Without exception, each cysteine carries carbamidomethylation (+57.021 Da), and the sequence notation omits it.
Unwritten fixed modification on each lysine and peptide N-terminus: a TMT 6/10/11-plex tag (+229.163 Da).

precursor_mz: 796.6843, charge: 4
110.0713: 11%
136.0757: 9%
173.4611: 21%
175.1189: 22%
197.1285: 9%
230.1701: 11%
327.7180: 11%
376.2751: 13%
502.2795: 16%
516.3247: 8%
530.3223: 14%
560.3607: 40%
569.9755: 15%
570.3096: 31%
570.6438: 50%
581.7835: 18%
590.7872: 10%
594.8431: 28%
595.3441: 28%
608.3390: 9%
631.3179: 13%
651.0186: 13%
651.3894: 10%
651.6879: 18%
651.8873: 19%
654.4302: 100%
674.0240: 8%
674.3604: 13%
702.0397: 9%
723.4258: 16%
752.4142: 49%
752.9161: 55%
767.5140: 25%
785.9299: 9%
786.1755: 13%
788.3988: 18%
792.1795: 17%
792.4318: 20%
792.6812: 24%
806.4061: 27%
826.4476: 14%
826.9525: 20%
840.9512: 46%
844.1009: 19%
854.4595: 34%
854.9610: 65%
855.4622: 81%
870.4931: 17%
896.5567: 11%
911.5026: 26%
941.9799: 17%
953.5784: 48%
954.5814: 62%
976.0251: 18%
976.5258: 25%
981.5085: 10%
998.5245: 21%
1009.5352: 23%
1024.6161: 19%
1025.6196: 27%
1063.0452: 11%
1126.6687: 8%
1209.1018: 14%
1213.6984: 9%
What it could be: {"KTFSHELSDFGLESTAGEIPVVAIR + a sodium ion in place of a proton (+21.982 Da) (site open)": "weak"}
Marked peaks:
175.12 y1
654.43 y6
327.72 y6(2+)
767.51 y7
896.56 y8
953.58 y9
1024.62 y10
840.95 y16(2+)
941.98 y18(2+)
998.52 y19(2+)
1063.05 y20(2+)
530.32 b5(2+)
594.84 b6(2+)
651.39 b7(2+)
752.41 b9(2+)
854.46 b11(2+)
569.98 b11(3+)
1209.10 b18(2+)
806.41 b18(3+)
844.10 b19(3+)
792.18 precursor-H2O(4+)
792.43 precursor-NH3(4+)
110.07 immonium H
230.17 tag ion
570.31 b11(3+) iso1
570.64 b11(3+) iso2
595.34 b6(2+) iso1
752.92 b9(2+) iso1
792.68 precursor-NH3(4+) iso1
854.96 b11(2+) iso1
855.46 b11(2+) iso2

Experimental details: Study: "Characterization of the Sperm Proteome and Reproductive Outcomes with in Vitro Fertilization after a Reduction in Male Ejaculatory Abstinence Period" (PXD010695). The biological material was derived from Homo sapiens. The sample: material: sperm from semen; clinical group: normal. The digesting enzyme was trypsin. The mass spectrometer used was Orbitrap Fusion, with HCD as the fragmentation method.